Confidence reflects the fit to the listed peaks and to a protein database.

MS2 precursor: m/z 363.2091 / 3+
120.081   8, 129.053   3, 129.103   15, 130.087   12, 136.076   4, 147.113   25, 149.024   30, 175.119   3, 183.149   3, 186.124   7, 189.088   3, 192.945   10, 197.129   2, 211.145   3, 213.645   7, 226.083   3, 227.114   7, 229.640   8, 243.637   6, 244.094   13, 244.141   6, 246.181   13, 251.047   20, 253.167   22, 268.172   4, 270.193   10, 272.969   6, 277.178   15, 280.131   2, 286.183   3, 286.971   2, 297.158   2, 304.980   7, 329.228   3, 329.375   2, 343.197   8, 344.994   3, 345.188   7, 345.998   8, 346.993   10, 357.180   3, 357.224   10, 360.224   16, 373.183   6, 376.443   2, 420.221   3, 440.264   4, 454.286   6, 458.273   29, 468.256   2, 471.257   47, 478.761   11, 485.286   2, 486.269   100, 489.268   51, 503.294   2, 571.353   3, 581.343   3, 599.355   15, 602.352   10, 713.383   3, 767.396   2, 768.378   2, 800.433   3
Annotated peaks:
147.11	y1
246.18	y2
360.22	y3
489.27	y4
602.35	y5
270.19	b2
357.22	b3
486.27	b4
243.64	b4(2+)
599.36	b5
471.26	b8(2+)
129.10	y1-H2O
130.09	y1-NH3
343.20	y3-NH3
713.38	y6-H2O
478.76	y8-H2O(2+)
253.17	b2-NH3
468.26	b4-H2O
581.34	b5-H2O
329.23	a3
458.27	a4
226.08	int(EN-H2O)
244.09	int(EN)
244.14	int(RS)
357.18	int(IEN)
373.18	int(RSE)
Peptide: IRSEIENVK
Confidence: firm, 99%
Other candidates: -
Modifications: none | Monoisotopic mass: 1086.6033 Da | Mass error: +2.0 ppm | Explained intensity: 67% | Backbone bonds with an ion: 7 of 8 | Taxon: Homo sapiens | Precursor neutral mass: 1086.605 Da | Residues whose order the peaks leave open: I1-R2

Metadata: Organism of origin: Homo sapiens. Cleaved with trypsin. Which fragmentation method? HCD.